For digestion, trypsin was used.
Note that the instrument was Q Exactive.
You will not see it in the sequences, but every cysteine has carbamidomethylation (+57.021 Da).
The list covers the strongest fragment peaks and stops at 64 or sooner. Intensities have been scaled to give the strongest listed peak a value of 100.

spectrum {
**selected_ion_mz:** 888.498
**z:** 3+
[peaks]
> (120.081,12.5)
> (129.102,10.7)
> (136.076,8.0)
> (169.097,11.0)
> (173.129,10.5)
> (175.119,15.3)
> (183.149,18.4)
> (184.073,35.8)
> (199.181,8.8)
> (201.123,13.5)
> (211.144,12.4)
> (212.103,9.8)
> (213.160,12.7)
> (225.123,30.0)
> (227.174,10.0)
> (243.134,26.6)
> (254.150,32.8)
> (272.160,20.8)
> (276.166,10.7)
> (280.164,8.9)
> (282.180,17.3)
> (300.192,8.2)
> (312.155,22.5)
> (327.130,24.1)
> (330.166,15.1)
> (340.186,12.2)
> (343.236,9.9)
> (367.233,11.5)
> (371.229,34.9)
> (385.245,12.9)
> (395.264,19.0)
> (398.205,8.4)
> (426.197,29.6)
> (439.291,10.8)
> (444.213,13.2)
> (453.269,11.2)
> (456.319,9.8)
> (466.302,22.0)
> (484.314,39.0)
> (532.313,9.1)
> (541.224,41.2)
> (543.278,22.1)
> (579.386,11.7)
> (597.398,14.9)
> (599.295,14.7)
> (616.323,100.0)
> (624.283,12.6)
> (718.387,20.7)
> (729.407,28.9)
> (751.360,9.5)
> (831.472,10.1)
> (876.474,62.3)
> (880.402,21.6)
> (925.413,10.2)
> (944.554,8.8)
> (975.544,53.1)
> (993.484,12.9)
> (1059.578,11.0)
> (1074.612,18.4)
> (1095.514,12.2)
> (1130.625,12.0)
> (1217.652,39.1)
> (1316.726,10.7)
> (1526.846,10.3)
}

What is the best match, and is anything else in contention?
ASLVLIPNDVDPIELVVFLPALCR
Assignment confidence: 99%

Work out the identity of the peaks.
y5 = 616.323, y7 = 876.474, y8 = 975.544, int. PNDVD = 541.224, b5 = 484.314, b4 = 371.229, b3-H2O = 254.150, int. IE-H2O = 225.123, int. PNDV = 426.197, y6 = 729.407, int. IE = 243.134, int. PND = 327.130, int. VDP = 312.155, b5-H2O = 466.302, b3 = 272.160, int. LPAL = 395.264, y9 = 1074.612, int. IP-CO = 183.149, int. LPA = 282.180, y1 = 175.119, b6 = 597.398, y5-NH3 = 599.295, int. SL = 201.123, int. LV = 213.160, imm. F = 120.081, int. IP = 211.144, int. PIE = 340.186, b6-H2O = 579.386, int. PIEL = 453.269, int. PA = 169.097, int. SL-CO = 173.129, int. LI = 227.174, a4 = 343.236, int. PN = 212.103, a5 = 456.319, int. LI-CO = 199.181, int. SLV = 300.192

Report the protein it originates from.
60S ribosomal protein L8 (NCU04779, Q7S630), residues 100 to 123.

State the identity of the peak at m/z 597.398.
The identity of the m/z 597.398 peak is b6: the first 6 residues (ASLVLI), charge 1+.